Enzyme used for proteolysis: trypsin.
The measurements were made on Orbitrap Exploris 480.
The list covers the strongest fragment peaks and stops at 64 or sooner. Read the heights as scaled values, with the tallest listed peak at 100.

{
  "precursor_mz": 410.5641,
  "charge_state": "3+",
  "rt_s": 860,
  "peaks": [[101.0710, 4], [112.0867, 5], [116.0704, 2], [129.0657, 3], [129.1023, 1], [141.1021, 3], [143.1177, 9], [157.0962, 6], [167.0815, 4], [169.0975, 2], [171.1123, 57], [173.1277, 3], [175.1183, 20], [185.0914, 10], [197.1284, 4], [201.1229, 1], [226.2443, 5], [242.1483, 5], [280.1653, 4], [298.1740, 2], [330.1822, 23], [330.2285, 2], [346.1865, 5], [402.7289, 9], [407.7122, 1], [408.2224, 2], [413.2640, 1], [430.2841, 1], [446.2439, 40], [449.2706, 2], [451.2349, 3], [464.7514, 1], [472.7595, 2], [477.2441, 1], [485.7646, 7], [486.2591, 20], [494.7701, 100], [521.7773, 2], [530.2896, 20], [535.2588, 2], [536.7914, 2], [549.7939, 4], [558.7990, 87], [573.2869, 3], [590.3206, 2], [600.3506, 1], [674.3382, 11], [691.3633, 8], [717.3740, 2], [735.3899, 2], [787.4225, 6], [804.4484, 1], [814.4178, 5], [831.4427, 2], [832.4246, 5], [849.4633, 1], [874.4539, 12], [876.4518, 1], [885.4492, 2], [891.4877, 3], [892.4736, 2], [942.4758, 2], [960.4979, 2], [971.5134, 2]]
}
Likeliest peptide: LGAPSITC(cam)VRR (confidence 99%)
Modifications: carbamidomethylation on C8
Theoretical neutral mass: 1228.6710 Da
Matched intensity: 90%
Bonds covered: 9 of 10
Order not fixed by the main ion series: V9-R10
Identified fragments: internal GA-CO at 101.0710 | imm R-NH3 at 112.0867 | internal GA at 129.0657 | internal AP-CO at 141.1021 | a(2) at 143.1177 | internal PS-CO at 157.0962 | internal PS-H2O at 167.0815 | internal AP at 169.0975 | b(2) at 171.1123 | internal SI-CO at 173.1277 | y(1) at 175.1183 | internal PS at 185.0914 | internal SI at 201.1229 | b(3) at 242.1483 | internal PSI-H2O at 280.1653 | internal PSI at 298.1740 | y(8) 3+ at 330.1822 | y(5) 2+ at 346.1865 | y(6) 2+ at 402.7289 | b(5)-H2O at 408.2224 | y(3)-NH3 at 413.2640 | y(3) at 430.2841 | y(7) 2+ at 446.2439 | y(8)-H2O 2+ at 485.7646 | y(8)-NH3 2+ at 486.2591 | y(8) 2+ at 494.7701 | y(9)-NH3 2+ at 521.7773 | y(9) 2+ at 530.2896 | y(10)-H2O 2+ at 549.7939 | y(10) 2+ at 558.7990 | y(4)-NH3 at 573.2869 | y(4) at 590.3206 | y(5)-NH3 at 674.3382 | y(5) at 691.3633 | y(6)-NH3 at 787.4225 | y(6) at 804.4484 | y(7)-NH3 at 874.4539 | y(7) at 891.4877 | y(8)-NH3 at 971.5134